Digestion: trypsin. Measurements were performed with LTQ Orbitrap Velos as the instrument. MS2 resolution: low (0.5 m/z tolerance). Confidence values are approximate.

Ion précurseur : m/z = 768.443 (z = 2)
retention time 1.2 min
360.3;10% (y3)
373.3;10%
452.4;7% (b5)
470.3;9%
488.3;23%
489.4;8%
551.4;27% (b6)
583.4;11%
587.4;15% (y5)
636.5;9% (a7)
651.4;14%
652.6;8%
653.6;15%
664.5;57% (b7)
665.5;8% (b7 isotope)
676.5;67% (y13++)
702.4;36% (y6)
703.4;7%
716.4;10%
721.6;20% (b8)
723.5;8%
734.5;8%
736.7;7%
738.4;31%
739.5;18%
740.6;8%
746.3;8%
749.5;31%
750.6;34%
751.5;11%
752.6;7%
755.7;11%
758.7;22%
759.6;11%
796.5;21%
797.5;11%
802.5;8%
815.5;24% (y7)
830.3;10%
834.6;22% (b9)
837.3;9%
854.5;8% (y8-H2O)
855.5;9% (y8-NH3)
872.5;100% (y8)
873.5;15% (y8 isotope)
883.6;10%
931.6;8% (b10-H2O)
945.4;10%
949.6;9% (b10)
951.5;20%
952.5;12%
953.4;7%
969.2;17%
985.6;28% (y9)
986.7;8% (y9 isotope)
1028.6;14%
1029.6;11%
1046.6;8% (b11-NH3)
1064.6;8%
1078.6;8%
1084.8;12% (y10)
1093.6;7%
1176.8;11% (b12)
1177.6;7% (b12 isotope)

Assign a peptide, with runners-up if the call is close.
{"IAPVAVLGIDNINAR": "confident"}

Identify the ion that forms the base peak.
m/z 872.5 is y8: the last 8 residues (GIDNINAR), charge 1+.

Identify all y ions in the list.
y3, y5, y6, y7, y8, y9, y10 and y13.

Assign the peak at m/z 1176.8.
The ion b12 accounts for m/z 1176.8: the first 12 residues (IAPVAVLGIDNI), charge 1+.